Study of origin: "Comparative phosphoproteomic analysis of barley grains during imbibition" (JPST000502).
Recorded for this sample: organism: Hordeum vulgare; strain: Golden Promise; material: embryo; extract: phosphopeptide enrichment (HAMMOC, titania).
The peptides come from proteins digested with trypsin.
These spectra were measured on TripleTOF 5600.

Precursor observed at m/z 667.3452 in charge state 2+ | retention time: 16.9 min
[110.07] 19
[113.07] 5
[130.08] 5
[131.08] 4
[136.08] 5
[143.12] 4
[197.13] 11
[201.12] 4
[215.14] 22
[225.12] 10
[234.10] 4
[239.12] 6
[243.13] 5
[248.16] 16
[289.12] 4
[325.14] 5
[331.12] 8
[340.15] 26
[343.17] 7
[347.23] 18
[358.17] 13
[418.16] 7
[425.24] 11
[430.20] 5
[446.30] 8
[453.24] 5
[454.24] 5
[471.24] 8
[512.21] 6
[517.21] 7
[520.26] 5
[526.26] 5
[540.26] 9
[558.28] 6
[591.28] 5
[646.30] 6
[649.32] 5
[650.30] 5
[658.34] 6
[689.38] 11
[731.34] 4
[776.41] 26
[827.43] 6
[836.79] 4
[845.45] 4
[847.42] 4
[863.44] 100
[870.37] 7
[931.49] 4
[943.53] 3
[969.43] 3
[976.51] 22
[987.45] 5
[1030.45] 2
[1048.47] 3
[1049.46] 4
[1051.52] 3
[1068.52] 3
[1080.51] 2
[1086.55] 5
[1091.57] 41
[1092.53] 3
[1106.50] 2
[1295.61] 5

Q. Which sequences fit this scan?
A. ELDLSSNEVVTK (confidence 99%)

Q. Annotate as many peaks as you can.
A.
- 248.16: y2
- 347.23: y3
- 446.30: y4
- 689.38: y6
- 776.41: y7
- 863.44: y8
- 976.51: y9
- 1091.57: y10
- 243.13: b2
- 471.24: b4
- 558.28: b5
- 987.45: b9
- 1086.55: b10
- 130.08: y1-NH3
- 845.45: y8-H2O
- 225.12: b2-H2O
- 340.15: b3-H2O
- 453.24: b4-H2O
- 540.26: b5-H2O
- 870.37: b8-H2O
- 1068.52: b10-H2O
- 215.14: a2
- 658.34: precursor-H2O²⁺
- 331.12: internal SNE
- 418.16: internal SSNE

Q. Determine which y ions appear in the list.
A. y2, y3, y4, y6, y7, y8, y9 and y10.

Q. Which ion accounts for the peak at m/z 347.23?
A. The ion y3 accounts for m/z 347.23: the last 3 residues (VTK), charge 1+.

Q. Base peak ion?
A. That's y8 at m/z 863.44, in other words the last 8 residues (SSNEVVTK), charge 1+.